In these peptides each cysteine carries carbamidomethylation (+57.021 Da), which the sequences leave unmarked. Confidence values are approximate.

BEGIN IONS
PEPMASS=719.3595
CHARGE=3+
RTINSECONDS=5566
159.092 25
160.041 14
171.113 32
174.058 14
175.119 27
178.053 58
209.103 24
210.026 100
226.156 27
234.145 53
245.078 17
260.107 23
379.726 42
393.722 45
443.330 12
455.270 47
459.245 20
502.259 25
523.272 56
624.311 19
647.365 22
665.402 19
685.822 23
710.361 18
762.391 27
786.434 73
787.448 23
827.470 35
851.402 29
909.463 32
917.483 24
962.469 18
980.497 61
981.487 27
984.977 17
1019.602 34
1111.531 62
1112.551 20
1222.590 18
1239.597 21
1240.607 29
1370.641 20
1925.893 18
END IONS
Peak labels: 234.145 y2 | 647.365 y5 | 762.391 y6 | 909.463 y7 | 980.497 y8 | 1111.531 y9 | 1239.597 y10 | 1370.641 y11 | 685.822 y11^2+ | 851.402 y14^2+ | 171.113 b2 | 455.270 b4 | 786.434 b7 | 393.722 b7^2+ | 917.483 b8 | 459.245 b8^2+ | 523.272 b9^2+ | 624.311 b11^2+ | 984.977 y16-NH3^2+ | 260.107 int. MQ | 159.092 immonium W | 1240.607 y10 M+1
First choice: GIQRPPHMQMAFDRWASK, probability 0.99
Formula: C95H146N30O24S2 | Precursor error: -0.0 ppm | Explained intensity: 56% | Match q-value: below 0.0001

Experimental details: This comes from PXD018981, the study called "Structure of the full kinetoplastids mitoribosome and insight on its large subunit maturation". The study covers Leishmania tarentolae and Trypanosoma cruzi cruzi. Proteins were cut into peptides with trypsin. Fragmentation by HCD; spectra measured on Q Exactive.